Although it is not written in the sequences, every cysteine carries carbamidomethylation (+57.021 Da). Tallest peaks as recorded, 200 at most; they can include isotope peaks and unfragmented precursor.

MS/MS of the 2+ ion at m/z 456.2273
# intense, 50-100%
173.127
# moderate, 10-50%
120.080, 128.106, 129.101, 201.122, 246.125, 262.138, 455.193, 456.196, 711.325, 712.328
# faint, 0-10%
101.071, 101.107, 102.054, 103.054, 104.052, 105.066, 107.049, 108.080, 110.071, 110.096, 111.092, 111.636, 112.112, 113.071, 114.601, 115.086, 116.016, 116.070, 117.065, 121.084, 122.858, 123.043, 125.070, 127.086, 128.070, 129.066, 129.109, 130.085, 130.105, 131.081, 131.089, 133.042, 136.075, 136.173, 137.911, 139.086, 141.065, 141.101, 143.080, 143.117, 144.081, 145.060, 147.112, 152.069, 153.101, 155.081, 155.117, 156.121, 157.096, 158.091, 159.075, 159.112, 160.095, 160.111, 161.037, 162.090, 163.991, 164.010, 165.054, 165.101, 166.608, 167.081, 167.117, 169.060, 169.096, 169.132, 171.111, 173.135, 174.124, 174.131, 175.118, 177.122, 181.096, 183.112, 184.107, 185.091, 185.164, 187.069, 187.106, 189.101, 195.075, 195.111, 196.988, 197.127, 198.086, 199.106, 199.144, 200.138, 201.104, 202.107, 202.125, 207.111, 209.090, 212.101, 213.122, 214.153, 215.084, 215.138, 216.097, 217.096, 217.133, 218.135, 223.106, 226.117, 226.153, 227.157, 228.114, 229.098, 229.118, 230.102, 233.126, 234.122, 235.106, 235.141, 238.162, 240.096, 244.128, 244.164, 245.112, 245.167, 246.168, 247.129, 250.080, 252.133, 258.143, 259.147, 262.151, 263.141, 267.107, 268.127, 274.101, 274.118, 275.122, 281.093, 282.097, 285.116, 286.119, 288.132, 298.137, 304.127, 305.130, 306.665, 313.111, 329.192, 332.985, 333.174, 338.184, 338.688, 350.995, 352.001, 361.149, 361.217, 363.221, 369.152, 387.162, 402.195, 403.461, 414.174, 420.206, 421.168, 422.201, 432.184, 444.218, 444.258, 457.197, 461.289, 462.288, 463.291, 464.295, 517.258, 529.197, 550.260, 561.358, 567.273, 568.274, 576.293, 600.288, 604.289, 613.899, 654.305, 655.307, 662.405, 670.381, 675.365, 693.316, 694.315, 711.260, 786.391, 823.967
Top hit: SIGSFSADK
Assignment confidence: 0.99
Mass error: +0.5 ppm
Bond coverage: 7 of 8
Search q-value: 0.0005
Identified fragments:
101.107  imm. K
117.065  int GS-CO
120.080  imm. F
121.084  imm. F isotope
129.101  y1-H2O
130.085  y1-NH3
130.105  y1-H2O isotope
131.081  int SA-CO
131.089  y1-NH3 isotope
141.065  int SA-H2O
143.117  int IG-CO
145.060  int GS
147.112  y1
159.075  int SA
171.111  int IG
173.127  a2
174.131  a2 isotope
183.112  b2-H2O
187.069  int AD
201.122  b2
202.125  b2 isotope
207.111  int SF-CO
217.096  int SF-H2O
235.106  int SF
244.128  y2-H2O
245.112  y2-NH3
258.143  b3
259.147  b3 isotope
262.138  y2
263.141  y2 isotope
274.101  int SAD
333.174  y3
402.195  y4-H2O
420.206  y4
421.168  int FSAD
567.273  y5
568.274  y5 isotope
654.305  y6
655.307  y6 isotope
693.316  y7-H2O
694.315  y7-H2O isotope
711.325  y7
712.328  y7 isotope

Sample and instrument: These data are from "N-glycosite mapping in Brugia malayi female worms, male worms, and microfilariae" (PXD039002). The sample originates from Brugia malayi. Recorded for this sample: material: microfilariae; time: microfilariae; treatment: PNGase F deglycosylation in 18O water; extract: total tryptic peptides (no enrichment). Proteins were subjected to digestion with trypsin. Instrument: Q Exactive, HCD.